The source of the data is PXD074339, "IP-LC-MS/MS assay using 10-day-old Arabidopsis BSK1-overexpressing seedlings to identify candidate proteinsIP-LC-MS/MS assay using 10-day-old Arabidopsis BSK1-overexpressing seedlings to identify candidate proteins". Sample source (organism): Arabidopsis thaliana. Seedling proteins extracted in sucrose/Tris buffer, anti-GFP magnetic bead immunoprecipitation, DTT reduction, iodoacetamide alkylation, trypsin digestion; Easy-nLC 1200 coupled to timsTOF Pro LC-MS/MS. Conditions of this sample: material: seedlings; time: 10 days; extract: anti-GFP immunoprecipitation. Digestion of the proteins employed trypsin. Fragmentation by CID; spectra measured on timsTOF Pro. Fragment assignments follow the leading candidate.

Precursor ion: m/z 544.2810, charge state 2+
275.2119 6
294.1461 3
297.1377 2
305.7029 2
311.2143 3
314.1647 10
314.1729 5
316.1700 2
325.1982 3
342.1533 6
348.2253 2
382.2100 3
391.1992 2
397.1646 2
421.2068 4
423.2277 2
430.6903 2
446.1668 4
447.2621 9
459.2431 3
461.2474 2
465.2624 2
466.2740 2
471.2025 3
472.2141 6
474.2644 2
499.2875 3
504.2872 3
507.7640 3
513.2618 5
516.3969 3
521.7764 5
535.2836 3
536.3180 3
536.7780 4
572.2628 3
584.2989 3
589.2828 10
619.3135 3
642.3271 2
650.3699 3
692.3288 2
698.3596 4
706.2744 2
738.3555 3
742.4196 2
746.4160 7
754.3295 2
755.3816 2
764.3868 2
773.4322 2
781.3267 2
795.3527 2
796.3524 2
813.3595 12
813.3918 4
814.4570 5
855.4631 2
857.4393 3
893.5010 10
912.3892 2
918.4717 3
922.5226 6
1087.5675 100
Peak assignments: y2 (275.2119) | a2 (314.1647) | b2 (342.1533) | y4 (447.2621) | b3 (471.2025) | y5 (504.2872) | precursor-H2O^2 (535.2836) | b4 (584.2989) | y7 (746.4160) | b7-H2O (795.3527) | b7 (813.3595) | y8 (893.5010) | precursor (1087.5675)
Best candidate: (+57.02)-HFEIGGDKK
How sure: 0.35
Competing matches: H(+57.02)FEIGGDKK, probability 0.25
Too few site-determining ions to place the modification firmly.
Precursor neutral mass: 1086.547 Da